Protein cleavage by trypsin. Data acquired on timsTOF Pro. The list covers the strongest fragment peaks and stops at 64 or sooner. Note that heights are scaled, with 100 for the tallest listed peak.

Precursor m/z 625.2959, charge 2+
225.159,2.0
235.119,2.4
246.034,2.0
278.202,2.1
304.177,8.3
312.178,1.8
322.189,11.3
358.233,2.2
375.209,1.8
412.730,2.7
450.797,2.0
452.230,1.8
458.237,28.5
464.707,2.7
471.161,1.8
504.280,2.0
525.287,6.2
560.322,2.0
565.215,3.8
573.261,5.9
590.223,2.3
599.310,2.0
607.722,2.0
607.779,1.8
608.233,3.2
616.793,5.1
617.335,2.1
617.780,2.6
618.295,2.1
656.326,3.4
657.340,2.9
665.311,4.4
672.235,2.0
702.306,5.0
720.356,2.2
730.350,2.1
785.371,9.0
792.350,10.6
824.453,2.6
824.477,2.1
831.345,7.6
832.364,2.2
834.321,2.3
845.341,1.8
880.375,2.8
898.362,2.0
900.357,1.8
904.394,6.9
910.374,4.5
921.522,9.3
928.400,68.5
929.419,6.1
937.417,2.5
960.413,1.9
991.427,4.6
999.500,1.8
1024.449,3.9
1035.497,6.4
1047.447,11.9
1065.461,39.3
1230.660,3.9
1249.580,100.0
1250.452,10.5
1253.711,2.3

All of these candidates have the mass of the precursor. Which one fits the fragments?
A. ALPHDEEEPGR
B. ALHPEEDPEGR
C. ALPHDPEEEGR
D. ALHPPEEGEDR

B; ALHPEEDPEGR. Count the b and y ions that match: 4 for A, 9 for B, 2 for C and 5 for D.

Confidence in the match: secure
Labelled peaks:
1249.580: p
928.400: y8
1065.461: y9
458.237: y4
1047.447: y9-H2O
322.189: b3
792.350: b7
304.177: b3-H2O
831.345: y7
573.261: y5
702.306: y6
910.374: y8-H2O
464.707: y8++
235.119: internal HP